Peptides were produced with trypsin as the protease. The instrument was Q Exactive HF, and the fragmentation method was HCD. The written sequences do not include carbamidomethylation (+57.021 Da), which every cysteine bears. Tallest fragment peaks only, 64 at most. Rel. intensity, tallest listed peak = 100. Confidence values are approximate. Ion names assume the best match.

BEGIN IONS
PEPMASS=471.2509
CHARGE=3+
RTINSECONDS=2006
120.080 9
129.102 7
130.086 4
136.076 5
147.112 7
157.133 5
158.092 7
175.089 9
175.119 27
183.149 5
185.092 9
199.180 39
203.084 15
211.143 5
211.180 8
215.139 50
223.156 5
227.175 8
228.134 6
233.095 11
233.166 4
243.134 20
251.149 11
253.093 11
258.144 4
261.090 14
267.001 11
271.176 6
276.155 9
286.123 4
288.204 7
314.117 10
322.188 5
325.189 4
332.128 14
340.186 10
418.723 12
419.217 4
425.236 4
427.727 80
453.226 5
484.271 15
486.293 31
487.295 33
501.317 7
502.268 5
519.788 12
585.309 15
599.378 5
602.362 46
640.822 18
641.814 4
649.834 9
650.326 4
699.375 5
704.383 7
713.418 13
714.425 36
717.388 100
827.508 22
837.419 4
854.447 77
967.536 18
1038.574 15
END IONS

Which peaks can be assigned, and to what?
175.119 [y1 +R], 288.204 [y2 +L], 501.317 [y4 +NV], 602.362 [y5 +T], 717.388 [y6 +D], 854.447 [y7 +H], 427.727 [y7^2+], 967.536 [y8 +L], 484.271 [y8^2+], 1038.574 [y9 +A], 519.788 [y9^2+], 585.309 [y10^2+ +M], 649.834 [y11^2+ +E], 243.134 [b2 +IE], 158.092 [y1-17], 271.176 [y2-17], 699.375 [y6-18], 837.419 [y7-17], 418.723 [y7-18^2+], 419.217 [y7-17^2+], 640.822 [y11-18^2+], 215.139 [a2], 175.089 [int. MA-28], 203.084 [int. MA], 223.156 [int. LH-28], 233.095 [int. EM-28], 251.149 [int. LH], 253.093 [int. HD], 261.090 [int. EM], 314.117 [int. EMA-18], 322.188 [int. ALH], 332.128 [int. EMA], 453.226 [int. MALH]

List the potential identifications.
IEMALHDTNVLR (99%)

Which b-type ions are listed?
b2.

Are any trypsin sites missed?
It has none.

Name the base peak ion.
It is y6 at m/z 717.388: the last 6 residues (DTNVLR), charge 1+.

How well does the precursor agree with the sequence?
That is an error of +1.4 ppm, since the calculated m/z is 471.2503.